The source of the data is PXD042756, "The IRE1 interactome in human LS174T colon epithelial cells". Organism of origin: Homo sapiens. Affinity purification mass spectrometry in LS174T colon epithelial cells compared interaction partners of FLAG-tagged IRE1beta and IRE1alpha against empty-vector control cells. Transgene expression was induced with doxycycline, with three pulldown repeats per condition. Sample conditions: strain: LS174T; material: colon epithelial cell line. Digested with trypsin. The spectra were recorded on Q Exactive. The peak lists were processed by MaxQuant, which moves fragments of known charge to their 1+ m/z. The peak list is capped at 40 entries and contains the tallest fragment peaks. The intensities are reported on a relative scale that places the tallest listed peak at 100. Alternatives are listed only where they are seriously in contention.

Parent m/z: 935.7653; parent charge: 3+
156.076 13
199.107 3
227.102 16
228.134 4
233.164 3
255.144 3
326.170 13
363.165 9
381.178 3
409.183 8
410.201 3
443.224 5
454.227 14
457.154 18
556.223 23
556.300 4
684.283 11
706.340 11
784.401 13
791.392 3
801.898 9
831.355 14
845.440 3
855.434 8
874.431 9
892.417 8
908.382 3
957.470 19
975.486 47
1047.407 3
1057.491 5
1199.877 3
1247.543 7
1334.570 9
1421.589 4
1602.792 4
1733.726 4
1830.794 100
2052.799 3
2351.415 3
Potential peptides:
1) SPHSPSPIATPPSQSSSCSDAPMLSTVH (99%)
Modifications: none | Chemical formula: C117H185N33O43S2 | Calculated monoisotopic mass: 2804.2745 Da | Bond coverage: 14 of 27 | Organism: Homo sapiens | Neutral mass: 2804.274 Da | Peptide ends: one end was not made by the enzyme | Order not fixed by the main ion series: S1-S4, P5-A9, P12-Q14, S17-C18, S19-D20, P22-M23, S25-T26
Annotated peaks: y1 156.076 | int TP 199.107 | y2 255.144 | b4 409.183 | int PPSQ 410.201 | y4 443.224 | y5 556.300 | y7 784.401 | y8 855.434 | b9 874.431 | b10-H2O 957.470 | b10 975.486 | y10 1057.491 | y12 1247.543 | y13 1334.570 | y14 1421.589 | y17 1733.726 | y18 1830.794